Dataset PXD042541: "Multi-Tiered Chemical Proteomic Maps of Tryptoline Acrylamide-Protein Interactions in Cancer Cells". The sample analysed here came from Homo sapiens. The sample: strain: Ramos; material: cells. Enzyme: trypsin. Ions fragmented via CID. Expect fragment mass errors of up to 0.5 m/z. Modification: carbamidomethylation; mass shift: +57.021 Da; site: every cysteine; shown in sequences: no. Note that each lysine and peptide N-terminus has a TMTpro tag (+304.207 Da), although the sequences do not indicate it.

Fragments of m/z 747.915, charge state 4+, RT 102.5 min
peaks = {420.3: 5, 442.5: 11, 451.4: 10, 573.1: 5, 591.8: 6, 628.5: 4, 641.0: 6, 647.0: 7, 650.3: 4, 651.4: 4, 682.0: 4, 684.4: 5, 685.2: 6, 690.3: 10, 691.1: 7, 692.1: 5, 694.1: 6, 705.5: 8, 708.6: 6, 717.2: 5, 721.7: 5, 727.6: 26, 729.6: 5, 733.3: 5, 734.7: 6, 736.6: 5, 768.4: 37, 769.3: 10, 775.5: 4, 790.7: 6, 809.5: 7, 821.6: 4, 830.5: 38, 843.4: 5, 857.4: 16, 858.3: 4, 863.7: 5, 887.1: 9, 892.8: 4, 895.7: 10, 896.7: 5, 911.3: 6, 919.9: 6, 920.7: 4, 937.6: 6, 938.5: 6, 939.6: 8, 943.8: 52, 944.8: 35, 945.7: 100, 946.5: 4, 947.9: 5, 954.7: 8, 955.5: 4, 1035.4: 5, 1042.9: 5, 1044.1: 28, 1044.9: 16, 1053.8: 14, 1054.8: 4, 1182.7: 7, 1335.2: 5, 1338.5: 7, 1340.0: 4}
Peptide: DLFEERGEEYLSAFDKK
P(correct): 99%
Calculated mass: 2987.6062 Da
Bonds covered: 9 of 16
Order not shown by the fragments: L2-E4, R6-E8, Y10-L11, A13-D15
Peak labels: 727.6 = y13^3 | 857.4 = y16^3 | 1053.8 = b15^2 | 442.5 = y2^2 | 451.4 = y1 | 887.1 = b12^2 | 705.5 = b9^2 | 809.5 = b4 | 641.0 = b8^2 | 938.5 = b5 | 790.7 = y8^2 | 420.3 = b1 | 843.4 = b11^2